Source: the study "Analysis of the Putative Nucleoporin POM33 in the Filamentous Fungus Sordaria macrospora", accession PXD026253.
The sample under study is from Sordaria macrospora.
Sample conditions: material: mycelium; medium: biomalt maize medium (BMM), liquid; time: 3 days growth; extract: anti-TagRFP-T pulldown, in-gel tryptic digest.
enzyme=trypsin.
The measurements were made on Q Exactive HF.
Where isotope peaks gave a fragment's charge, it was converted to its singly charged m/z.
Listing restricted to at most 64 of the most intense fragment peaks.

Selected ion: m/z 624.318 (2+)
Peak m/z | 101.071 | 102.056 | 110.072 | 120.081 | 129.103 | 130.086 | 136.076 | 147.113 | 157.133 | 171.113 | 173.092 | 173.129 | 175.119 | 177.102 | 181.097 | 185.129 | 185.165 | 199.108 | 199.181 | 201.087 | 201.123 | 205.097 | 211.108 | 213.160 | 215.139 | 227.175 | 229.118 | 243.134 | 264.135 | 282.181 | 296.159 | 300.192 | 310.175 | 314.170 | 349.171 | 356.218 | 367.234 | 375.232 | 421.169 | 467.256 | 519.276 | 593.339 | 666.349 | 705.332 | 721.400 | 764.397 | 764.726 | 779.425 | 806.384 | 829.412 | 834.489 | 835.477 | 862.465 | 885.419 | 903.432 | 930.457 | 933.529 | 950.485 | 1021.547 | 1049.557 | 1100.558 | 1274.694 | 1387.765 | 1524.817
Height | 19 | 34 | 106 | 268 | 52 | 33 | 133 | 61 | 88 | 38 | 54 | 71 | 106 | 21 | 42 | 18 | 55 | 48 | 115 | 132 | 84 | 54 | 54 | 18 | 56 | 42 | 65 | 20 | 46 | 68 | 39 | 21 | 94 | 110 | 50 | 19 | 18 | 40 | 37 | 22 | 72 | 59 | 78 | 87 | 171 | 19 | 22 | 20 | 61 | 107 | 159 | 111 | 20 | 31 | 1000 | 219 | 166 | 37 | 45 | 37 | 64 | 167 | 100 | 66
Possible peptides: {"FGITYFGLSDK": "almost certain, 99%"}
Bonds covered: 8 of 10; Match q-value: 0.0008; Measured neutral mass: 1246.621 Da; Residues the ladder does not order: G7-L8, S9-D10
Ions assigned: 120.081 [F immonium], 129.103 [y(1)-H2O], 130.086 [y(1)-NH3], 136.076 [Y immonium], 147.113 [y(1)], 177.102 [a(2)], 205.097 [b(2)], 349.171 [y(3)], 519.276 [y(5)], 666.349 [y(6)], 829.412 [y(7)], 930.457 [y(8)], 1100.558 [y(10)]